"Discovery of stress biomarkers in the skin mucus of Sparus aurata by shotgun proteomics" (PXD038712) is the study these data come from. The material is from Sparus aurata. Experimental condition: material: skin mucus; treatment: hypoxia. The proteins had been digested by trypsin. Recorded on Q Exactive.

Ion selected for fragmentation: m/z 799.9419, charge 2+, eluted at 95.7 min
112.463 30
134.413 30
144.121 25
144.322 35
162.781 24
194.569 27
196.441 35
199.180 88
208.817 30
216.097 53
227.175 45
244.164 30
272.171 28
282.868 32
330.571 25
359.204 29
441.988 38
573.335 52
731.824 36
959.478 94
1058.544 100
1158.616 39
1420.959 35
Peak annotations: 1058.54 (y10); 959.48 (y9); 199.18 (a2); 216.10 (internal SQ); 573.34 (y5); 227.18 (b2); 272.17 (y2)
Sequence: ILSQVVGDVDTSLPR
Certainty: 90%
Modifications: none
Monoisotopic mass: 1597.8675 Da
Precursor mass error: +1.1 ppm
Intensity explained: 48%
Bond coverage: 5 of 14
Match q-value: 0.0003
Observed mass: 1597.869 Da
Order not fixed by the main ion series: S3-V5, G7-D10, T11-L13, P14-R15